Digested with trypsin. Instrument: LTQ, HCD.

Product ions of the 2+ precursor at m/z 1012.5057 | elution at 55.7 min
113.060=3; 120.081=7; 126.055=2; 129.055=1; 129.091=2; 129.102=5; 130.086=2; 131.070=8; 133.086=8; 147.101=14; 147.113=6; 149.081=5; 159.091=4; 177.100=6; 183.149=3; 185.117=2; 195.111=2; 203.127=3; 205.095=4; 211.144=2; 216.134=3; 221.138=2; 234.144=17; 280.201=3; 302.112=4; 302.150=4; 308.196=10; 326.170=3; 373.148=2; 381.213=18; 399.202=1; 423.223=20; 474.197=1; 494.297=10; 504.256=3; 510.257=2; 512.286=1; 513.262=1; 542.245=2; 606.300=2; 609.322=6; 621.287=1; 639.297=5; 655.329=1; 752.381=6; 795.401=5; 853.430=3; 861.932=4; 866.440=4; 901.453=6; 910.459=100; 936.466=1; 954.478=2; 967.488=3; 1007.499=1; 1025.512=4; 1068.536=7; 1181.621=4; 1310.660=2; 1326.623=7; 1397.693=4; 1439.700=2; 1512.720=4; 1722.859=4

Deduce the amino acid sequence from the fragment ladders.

The 2+ precursor ion, m/z 1012.5057, has neutral mass 2022.997 Da.

y ladder, starting at 19.018 for water plus a proton, read from the C-terminus:
y1 147.113: +128.095 = K
y2 234.144: +87.031 = S
y3 381.213: +147.069 = F
y4 494.297: +113.084 = L/I
y5 609.322: +115.025 = D
y6 795.401: +186.079 = W
y7 866.440: +71.039 = A
y8 967.488: +101.048 = T
y9 1068.536: +101.048 = T
y10 1181.621: +113.085 = L/I
y11 1310.660: +129.039 = E
y12 1397.693: +87.033 = S
y13 1512.720: +115.027 = D
y15 1722.859: +210.139 = possibly L/I + P (order not shown)
Last y ion to MH+: 301.15 = an open gap

Series: b; read from: N-terminus; start: a proton (1.007):
b2 205.095: +204.088 = possibly F + G (order not shown)
b3 302.150: +97.055 = P
b4 399.202: +97.052 = P
b5 512.286: +113.084 = L/I

Sequence with mass gaps: {204.088}PPLDSELTTAWDLFSK. Mass does not tell L from I, so L stands for either.

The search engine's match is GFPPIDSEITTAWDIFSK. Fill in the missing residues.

GF weighs 204.090, for the gap of 204.088.
Peptide mass: 2022.994 Da (calculated).

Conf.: very high
Labelled peaks: {"147.113": "y1", "234.144": "y2", "381.213": "y3", "494.297": "y4", "609.322": "y5", "795.401": "y6", "866.440": "y7", "967.488": "y8", "1068.536": "y9", "1181.621": "y10", "1310.660": "y11", "1397.693": "y12", "1512.720": "y13", "1722.859": "y15", "861.932": "y15++", "910.459": "y16++", "205.095": "b2", "302.150": "b3", "399.202": "b4", "512.286": "b5", "129.102": "y1-H2O", "130.086": "y1-NH3", "216.134": "y2-H2O", "901.453": "y16-H2O++", "177.100": "a2", "183.149": "int. PI-CO", "195.111": "int. PP", "211.144": "int. PI", "302.112": "int. WD", "308.196": "int. PPI", "326.170": "int. PID", "373.148": "int. AWD", "423.223": "int. PPID", "474.197": "int. TAWD", "510.257": "int. PPIDS", "542.245": "int. PIDSE", "639.297": "int. PPIDSE", "655.329": "int. PIDSEI", "120.081": "immonium F", "159.091": "immonium W"}